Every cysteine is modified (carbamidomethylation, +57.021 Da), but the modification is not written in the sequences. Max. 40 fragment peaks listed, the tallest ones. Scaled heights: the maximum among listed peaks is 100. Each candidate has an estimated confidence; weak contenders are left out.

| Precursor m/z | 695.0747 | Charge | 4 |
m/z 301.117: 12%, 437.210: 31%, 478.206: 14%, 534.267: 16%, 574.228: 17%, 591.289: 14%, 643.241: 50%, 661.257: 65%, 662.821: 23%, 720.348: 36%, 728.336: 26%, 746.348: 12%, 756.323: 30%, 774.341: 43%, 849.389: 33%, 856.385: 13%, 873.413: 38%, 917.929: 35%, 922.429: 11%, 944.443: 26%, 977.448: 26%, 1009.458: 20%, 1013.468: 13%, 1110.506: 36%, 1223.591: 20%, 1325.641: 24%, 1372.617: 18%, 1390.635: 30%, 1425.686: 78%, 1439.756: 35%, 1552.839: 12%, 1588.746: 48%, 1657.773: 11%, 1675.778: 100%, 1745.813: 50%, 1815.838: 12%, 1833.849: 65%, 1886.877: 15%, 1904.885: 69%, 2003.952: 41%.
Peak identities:
478.206 → y4
574.228 → b5
591.289 → y5
643.241 → b6-H2O
661.257 → b6
662.821 → y12 2+
746.348 → a7
774.341 → b7
856.385 → b8-NH3
873.413 → b8
922.429 → y8
944.443 → b9
1009.458 → y9
1013.468 → b10-H2O
1110.506 → y10
1223.591 → y11
1425.686 → y13
1588.746 → y14
1657.773 → y15-H2O
1675.778 → y15
1815.838 → y17-H2O
1833.849 → y17
1886.877 → y18-H2O
1904.885 → y18
2003.952 → y19
Suggested sequence: LCDANSIVASASYTTLTSGHHLMGDR (99%)
Mods: only the fixed ones | Molecular formula: C115H185N35O41S2 | From protein: Uncharacterized protein (Amuc_0435, B2UNG1) | Protein positions: 84-109 | Order taken from the database: L1-N5, S10-A11, G19-H21, M23-R26
Another precursor seems to contribute: EGNLQEWMIDR/2 at m/z 695.82, with y4 534.267, y5 720.348, y6 849.389, y7 977.448

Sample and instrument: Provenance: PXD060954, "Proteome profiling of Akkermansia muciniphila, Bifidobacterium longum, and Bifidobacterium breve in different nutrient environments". The sample is from Akkermansia muciniphila ATCC BAA-835. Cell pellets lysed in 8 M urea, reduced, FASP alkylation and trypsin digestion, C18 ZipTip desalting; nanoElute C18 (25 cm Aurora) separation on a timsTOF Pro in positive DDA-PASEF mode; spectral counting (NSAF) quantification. Recorded for this sample: strain: ATCC BAA-835; treatment: monoculture; medium: BHI base medium; material: cell pellet; time: 24 h. Digestion enzyme: trypsin. Source instrument: timsTOF Pro.